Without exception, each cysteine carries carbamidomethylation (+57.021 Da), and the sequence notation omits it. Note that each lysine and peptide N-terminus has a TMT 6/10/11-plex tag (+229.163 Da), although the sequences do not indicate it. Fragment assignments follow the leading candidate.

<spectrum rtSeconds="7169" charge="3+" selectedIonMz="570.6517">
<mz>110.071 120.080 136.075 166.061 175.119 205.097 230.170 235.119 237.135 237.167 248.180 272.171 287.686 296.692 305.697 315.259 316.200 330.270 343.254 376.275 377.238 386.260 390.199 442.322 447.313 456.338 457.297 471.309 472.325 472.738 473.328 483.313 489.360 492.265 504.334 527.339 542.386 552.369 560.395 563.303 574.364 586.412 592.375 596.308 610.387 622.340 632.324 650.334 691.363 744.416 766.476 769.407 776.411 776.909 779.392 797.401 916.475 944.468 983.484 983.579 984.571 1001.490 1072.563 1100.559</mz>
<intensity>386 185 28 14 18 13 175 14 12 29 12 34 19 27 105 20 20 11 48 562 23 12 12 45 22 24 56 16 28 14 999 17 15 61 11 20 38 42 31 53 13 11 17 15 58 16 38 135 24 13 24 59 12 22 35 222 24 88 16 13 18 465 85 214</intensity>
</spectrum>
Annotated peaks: 110.071 imm. H, 120.080 imm. F, 205.097 internal FG, 230.170 intact tag, 235.119 internal HP, 237.135 internal VH, 237.167 y2²⁺, 305.697 y3²⁺, 376.275 y1, 377.238 b1, 473.328 y2, 492.265 b2, 563.303 b3, 592.375 y3-H2O, 610.387 y3, 622.340 a4, 632.324 b4-H2O, 650.334 b4, 766.476 y5, 769.407 a5, 779.392 b5-H2O, 797.401 b5, 916.475 a6, 944.468 b6, 983.484 b7-H2O, 1001.490 b7, 1072.563 a8, 1100.559 b8
Putative peptide: FDASFFGVHPK
Certainty: 99%
PTMs: only the fixed ones | Molecular formula: C77[13C]8H122N16[15N]2O19 | Calculated mass: 1708.9343 Da | Mass error: -0.6 ppm | Backbone bonds with an ion: 10 of 10 | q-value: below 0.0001 | Source protein: Fatty acid synthase (FASN, A0ABI7YDG3) | Species: Felis catus | Neutral mass: 1708.933 Da

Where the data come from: Sample from Felis catus. Proteins were subjected to digestion with trypsin. The measurements were made on Orbitrap Fusion Lumos.